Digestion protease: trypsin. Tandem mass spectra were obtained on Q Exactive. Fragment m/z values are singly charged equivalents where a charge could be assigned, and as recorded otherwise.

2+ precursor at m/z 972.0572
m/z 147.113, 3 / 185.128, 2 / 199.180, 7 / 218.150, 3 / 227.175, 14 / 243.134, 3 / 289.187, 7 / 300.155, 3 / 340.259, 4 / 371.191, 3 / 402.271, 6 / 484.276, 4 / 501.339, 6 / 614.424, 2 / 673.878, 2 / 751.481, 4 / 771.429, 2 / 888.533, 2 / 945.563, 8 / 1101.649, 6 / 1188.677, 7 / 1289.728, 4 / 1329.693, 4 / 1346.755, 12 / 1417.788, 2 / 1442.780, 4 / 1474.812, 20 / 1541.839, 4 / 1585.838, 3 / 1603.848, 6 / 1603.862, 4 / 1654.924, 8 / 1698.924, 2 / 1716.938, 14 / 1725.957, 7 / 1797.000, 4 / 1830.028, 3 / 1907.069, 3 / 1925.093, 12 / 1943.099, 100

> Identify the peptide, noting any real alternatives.
ILLEGAGTSGVGHHIVLAAK
Assignment confidence: confident

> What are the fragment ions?
y1: 147.113
y2: 218.150
y3: 289.187
y4: 402.271
y5: 501.339
y6: 614.424
y7: 751.481
y8: 888.533
y9: 945.563
y11: 1101.649
y12: 1188.677
y13: 1289.728
y14: 1346.755
y14^2: 673.878
y15: 1417.788
y16: 1474.812
y17: 1603.862
y18: 1716.938
y19: 1830.028
b2: 227.175
b3: 340.259
b14: 1329.693
b15: 1442.780
b16: 1541.839
b16^2: 771.429
b17: 1654.924
b18: 1725.957
b19: 1797.000
y17-H2O: 1585.838
y18-H2O: 1698.924
a2: 199.180
precursor: 1943.099
int(LA): 185.128
int(LE): 243.134
int(LEG): 300.155
int(LEGA): 371.191

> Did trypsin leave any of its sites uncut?
No.